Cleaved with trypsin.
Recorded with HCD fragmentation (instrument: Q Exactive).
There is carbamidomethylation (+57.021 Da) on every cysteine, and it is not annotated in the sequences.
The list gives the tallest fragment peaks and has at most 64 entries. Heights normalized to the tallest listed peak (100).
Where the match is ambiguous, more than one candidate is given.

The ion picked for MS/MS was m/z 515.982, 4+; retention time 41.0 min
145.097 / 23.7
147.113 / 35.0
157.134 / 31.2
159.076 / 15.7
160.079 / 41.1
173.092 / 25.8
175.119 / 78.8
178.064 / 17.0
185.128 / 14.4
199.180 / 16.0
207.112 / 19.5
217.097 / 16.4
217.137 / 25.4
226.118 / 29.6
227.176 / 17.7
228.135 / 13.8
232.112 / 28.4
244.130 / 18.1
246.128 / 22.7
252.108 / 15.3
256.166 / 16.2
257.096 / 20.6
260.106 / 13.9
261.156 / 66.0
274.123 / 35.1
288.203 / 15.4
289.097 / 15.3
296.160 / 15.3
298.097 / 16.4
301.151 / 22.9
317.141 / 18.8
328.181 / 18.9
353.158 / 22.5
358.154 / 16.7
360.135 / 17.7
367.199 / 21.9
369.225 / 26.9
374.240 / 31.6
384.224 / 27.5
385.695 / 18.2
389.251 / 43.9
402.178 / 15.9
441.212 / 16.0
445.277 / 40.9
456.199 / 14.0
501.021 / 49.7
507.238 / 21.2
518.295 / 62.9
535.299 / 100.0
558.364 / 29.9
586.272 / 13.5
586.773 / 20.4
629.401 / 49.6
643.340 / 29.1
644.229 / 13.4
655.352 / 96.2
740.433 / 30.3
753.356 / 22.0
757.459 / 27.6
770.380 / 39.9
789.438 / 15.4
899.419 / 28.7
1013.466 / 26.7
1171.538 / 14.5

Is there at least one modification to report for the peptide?
No reportable modification.

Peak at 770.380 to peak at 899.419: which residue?
Taking the difference yields 129.039, in agreement with glutamate (E), residue mass 129.043.

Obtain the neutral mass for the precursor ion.
2059.899 Da. Working: subtract the proton mass 1.00728 from the m/z, then multiply by 4.

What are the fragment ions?
* 175.12 = y1+
* 288.20 = y2+
* 389.25 = y3+
* 518.30 = y4+
* 655.35 = y5+
* 328.18 = y5++
* 770.38 = y6+
* 385.70 = y6++
* 899.42 = y7+
* 1013.47 = y8+
* 507.24 = y8++
* 1171.54 = y10+
* 586.27 = y10++
* 644.23 = b5+
* 753.36 = y6-NH3+
* 441.21 = y7-H2O++
* 353.16 = TNH internal

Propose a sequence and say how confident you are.
MTNHCVFSANEDHETIR
Estimated confidence: high

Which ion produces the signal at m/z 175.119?
The ion observed at m/z 175.119 is y1+. It represents the last residue (R), charge 1+.